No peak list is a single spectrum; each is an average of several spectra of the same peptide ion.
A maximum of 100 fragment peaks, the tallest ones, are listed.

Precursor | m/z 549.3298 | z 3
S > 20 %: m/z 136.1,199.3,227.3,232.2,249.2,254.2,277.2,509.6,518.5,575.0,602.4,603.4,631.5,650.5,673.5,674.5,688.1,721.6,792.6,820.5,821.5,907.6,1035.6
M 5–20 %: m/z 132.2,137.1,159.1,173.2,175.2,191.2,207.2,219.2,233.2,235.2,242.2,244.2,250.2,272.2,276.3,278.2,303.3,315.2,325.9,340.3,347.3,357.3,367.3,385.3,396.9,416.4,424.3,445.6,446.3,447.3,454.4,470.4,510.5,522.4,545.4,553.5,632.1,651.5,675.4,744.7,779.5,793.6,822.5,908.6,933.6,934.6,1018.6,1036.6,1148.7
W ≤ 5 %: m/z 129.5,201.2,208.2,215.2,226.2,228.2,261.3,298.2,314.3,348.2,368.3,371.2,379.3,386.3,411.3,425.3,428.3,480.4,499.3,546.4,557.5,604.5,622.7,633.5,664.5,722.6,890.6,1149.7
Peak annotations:
303.3,y2 +RK
416.4,y3 +L
553.5,y4 +H
277.2,y4++
650.5,y5 +P
325.9,y5++
721.6,y6 +A
792.6,y7 +A
396.9,y7++
907.6,y8 +D
1035.6,y9 +Q
518.5,y9++
1148.7,y10 +I
575.0,y10++
631.5,y11++ +L
688.1,y12++ +L
744.7,y13++ +I
159.1,b2 +AS
272.2,b3 +I
385.3,b4 +L
633.5,y5-NH3
890.6,y8-NH3
1018.6,y9-NH3
254.2,b3-H2O
367.3,b4-H2O
480.4,b5-H2O
244.2,a3
651.5,y5 13C
793.6,y7 13C
908.6,y8 13C
1036.6,y9 13C
1149.7,y10 13C
Proposed peptide: ASILLIQDAAPHLRK
Chance of being right: 0.99
Modified residues: none; Calculated monoisotopic mass: 1644.9675 Da; Matched intensity: 35%; Order not shown by the fragments: A1-S2, R14-K15

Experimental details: This one is from Zea mays. The peptide ions were fragmented by HCD. Expect fragment mass errors of up to 0.5 m/z.